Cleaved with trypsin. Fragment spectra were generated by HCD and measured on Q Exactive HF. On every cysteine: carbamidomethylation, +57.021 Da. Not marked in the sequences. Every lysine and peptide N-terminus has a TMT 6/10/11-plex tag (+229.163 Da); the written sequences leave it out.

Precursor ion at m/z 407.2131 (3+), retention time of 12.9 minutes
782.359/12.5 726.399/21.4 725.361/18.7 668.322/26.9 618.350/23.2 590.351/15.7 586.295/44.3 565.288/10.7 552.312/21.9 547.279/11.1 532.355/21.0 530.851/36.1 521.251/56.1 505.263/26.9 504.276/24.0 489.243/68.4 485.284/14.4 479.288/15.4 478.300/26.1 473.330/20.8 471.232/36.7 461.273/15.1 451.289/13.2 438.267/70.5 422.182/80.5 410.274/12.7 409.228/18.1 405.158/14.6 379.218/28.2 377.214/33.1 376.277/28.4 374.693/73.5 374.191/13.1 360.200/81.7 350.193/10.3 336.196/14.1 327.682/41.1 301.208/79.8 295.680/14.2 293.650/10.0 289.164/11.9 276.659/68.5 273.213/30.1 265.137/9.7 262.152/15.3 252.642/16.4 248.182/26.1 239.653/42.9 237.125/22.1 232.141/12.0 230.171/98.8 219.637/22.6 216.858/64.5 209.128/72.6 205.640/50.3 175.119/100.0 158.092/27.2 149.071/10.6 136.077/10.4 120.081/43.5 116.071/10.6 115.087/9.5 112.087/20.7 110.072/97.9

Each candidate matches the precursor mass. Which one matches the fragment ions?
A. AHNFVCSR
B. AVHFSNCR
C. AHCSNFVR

Final answer: A, AHNFVCSR.

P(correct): 0.99
What each peak is: 175.119 = y_1 | 262.152 = y_2 | 422.182 = y_3 | 521.251 = y_4 | 668.322 = y_5 | 782.359 = y_6 | 301.208 = b_1 | 438.267 = b_2 | 219.637 = b_2++ | 552.312 = b_3 | 276.659 = b_3++ | 350.193 = b_4++ | 158.092 = y_1-NH3 | 405.158 = y_3-NH3 | 471.232 = b_6-NH3++ | 273.213 = a_1 | 410.274 = a_2 | 110.072 = imm H | 112.087 = imm R-NH3 | 120.081 = imm F | 230.171 = tag ion